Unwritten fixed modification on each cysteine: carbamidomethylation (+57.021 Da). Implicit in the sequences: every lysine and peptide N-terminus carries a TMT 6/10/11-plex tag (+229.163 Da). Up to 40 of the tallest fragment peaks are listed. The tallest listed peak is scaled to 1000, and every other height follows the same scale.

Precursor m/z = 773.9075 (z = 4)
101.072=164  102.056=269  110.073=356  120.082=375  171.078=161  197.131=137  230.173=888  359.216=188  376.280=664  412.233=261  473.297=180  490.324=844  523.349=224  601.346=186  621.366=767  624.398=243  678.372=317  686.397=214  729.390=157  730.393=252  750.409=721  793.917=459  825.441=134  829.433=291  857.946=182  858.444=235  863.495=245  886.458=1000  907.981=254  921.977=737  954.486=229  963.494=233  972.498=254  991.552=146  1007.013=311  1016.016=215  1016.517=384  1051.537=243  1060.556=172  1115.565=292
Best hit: ELEEISERLEEAGGATSAQIEMNK
Confidence: 99%
Explained intensity: 77%
Backbone bonds with an ion: 17 of 23
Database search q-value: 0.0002
Neutral mass: 3091.601 Da
Peak assignments: 101.07 [Q immonium] | 102.06 [E immonium] | 230.17 [intact tag] | 359.22 [b1] | 376.28 [y1] | 473.30 [y2-NH3] | 490.32 [y2] | 601.35 [b3] | 621.37 [y3] | 729.39 [b10++] | 730.39 [b4] | 750.41 [y4] | 793.92 [b11++] | 829.43 [b12++] | 857.95 [b13++] | 858.44 [b13++ isotope] | 863.50 [y5] | 886.46 [b14++] | 921.98 [b15++] | 963.49 [b16-H2O++] | 972.50 [b16++] | 991.55 [y6] | 1007.01 [b17-H2O++] | 1016.02 [b17++] | 1016.52 [b17++ isotope] | 1051.54 [b18++] | 1115.57 [b19++]

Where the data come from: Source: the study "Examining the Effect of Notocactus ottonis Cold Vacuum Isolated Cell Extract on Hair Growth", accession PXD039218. Conditions of this sample: organism: Mus musculus; material: skin; treatment: vehicle (propylene glycol, ethanol, water); time: 1 week; fraction: 4. The protease here was trypsin. Instrument = Q Exactive; fragmentation = HCD.